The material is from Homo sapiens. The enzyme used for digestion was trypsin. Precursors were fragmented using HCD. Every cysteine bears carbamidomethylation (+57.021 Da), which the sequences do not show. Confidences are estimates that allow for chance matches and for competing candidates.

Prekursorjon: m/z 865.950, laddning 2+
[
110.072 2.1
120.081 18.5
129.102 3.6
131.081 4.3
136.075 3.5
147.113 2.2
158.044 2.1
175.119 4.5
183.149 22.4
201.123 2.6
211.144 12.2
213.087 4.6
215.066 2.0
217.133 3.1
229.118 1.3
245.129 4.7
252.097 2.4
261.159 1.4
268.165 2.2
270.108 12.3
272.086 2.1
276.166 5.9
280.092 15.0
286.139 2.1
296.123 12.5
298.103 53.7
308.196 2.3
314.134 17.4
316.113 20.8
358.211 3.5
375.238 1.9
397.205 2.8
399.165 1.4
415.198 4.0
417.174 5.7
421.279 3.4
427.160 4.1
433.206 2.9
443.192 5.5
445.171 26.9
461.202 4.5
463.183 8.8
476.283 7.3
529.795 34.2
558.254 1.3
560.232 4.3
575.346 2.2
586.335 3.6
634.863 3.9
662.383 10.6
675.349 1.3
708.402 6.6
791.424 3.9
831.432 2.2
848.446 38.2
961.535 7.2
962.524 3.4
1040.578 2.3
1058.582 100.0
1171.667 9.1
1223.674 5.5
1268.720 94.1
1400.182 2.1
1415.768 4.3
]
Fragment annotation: 175.119 is y1+; 276.166 is y2+; 375.238 is y3+; 476.283 is y4+; 575.346 is y5+; 662.383 is y6+; 791.424 is y7+; 848.446 is y8+; 961.535 is y9+; 1058.582 is y10+; 529.795 is y10++; 1171.667 is y11+; 586.335 is y11++; 1268.720 is y12+; 634.863 is y12++; 708.402 is y13++; 158.044 is b1+; 215.066 is b2+; 316.113 is b3+; 463.183 is b4+; 560.232 is b5+; 358.211 is y3-NH3+; 1040.578 is y10-H2O+; 298.103 is b3-H2O+; 445.171 is b4-H2O+; 183.149 is internal-PL-CO; 201.123 is internal-VT; 211.144 is internal-PL; 217.133 is internal-FP-CO; 245.129 is internal-FP; 268.165 is internal-PIG; 308.196 is internal-PLP; 397.205 is internal-PIGE; 421.279 is internal-PLPI; 120.081 is imm(F)
First choice: [+42.0106]-DGTFPLPIGESVTVTR (firm, 99%)
Chemical formula: C77H123N19O26
Calculated monoisotopic mass: 1729.8887 Da
Matched intensity: 80%
Protein: Intercellular adhesion molecule 1 (ICAM1, P05362)
Residues: 434-449